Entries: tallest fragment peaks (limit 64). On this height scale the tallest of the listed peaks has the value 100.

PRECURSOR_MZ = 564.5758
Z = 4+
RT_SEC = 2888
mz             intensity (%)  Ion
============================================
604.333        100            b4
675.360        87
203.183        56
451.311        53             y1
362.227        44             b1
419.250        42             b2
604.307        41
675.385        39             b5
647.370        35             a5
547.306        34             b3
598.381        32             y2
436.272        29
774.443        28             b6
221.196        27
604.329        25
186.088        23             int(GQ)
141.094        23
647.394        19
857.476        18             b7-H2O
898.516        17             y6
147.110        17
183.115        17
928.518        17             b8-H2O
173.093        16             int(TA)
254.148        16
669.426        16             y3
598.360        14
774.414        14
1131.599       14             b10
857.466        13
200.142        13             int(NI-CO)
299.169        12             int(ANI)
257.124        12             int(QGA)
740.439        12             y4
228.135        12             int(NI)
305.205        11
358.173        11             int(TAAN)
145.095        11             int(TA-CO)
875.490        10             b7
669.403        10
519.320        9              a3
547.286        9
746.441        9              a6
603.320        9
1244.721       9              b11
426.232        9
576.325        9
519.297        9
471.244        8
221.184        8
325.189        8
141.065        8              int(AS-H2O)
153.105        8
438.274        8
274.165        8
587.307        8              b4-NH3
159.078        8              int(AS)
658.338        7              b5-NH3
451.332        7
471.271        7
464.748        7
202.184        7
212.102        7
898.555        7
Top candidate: [+304.2054]-GGQGAVTAANILASAAFK[+304.2054], probability 99%
Calculated mass: 2254.2895 Da
Bonds covered: 14 of 17
Taxon: Thermococcus eurythermalis
Stretches of unproven order: A8-N10, A13-S14

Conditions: The sample material stems from Thermococcus eurythermalis. Sample details: strain: A501; material: cells; medium: Thermococcales rich medium; time: mid-exponential phase; mixed conditions: pH 4, pH 7 (control), pH 9; genome: CP008887-CP008888. Digest: trypsin. The experiment used TripleTOF 5600 as its mass spectrometer.